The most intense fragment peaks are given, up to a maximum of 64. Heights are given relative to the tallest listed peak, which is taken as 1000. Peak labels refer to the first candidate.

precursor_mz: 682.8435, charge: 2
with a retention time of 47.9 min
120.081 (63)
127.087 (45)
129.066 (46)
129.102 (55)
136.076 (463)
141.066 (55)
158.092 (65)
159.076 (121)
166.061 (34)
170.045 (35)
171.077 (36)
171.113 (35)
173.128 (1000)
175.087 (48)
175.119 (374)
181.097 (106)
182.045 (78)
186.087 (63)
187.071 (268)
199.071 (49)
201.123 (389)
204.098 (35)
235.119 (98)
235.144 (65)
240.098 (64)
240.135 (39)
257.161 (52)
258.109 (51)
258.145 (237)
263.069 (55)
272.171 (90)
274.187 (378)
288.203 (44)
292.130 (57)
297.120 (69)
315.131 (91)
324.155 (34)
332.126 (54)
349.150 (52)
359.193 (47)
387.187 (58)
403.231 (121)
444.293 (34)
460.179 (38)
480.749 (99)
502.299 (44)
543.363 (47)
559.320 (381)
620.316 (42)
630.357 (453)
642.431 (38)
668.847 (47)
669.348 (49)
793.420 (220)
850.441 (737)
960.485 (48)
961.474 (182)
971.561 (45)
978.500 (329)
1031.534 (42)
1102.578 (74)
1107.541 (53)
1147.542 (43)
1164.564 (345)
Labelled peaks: 129.066 -> internal AG | 136.076 -> Y immonium | 158.092 -> y1-NH3 | 159.076 -> internal GE-CO | 171.113 -> internal LG | 173.128 -> a2 | 175.119 -> y1 | 186.087 -> internal QG | 187.071 -> internal GE | 201.123 -> b2 | 240.098 -> internal EQ-H2O | 240.135 -> b3-H2O | 257.161 -> y2-NH3 | 258.109 -> internal EQ | 258.145 -> b3 | 274.187 -> y2 | 292.130 -> internal GYA | 297.120 -> internal GEQ-H2O | 315.131 -> internal GEQ | 349.150 -> internal QGY | 359.193 -> a4 | 387.187 -> b4 | 403.231 -> y3 | 480.749 -> y9-H2O²⁺ | 502.299 -> y4 | 559.320 -> y5 | 630.357 -> y6 | 793.420 -> y7 | 850.441 -> y8 | 960.485 -> y9-H2O | 961.474 -> y9-NH3 | 978.500 -> y9 | 1107.541 -> y10 | 1147.542 -> y11-NH3 | 1164.564 -> y11
Peptide matches:
  SLGEQGYAGVEVR (prob. 0.99)
Chemical formula: C58H93N17O21
Monoisotopic mass: 1363.6732 Da
Explained intensity: 82%
Backbone bonds with an ion: 11 of 12
Probable second peptide in the scan: DM(+15.99)ESNQVVAVVR [z=2] - 263.069 -> b2 | 444.293 -> y4 | 543.363 -> y5 | 642.431 -> y6 | 971.561 -> y9

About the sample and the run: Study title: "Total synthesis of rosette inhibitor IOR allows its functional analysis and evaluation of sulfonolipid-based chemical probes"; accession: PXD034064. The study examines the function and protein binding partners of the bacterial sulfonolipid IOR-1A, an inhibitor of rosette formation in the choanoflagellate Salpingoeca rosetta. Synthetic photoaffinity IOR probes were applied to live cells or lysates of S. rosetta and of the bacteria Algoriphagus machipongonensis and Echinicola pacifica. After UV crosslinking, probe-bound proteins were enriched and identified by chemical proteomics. Protein cleavage by trypsin.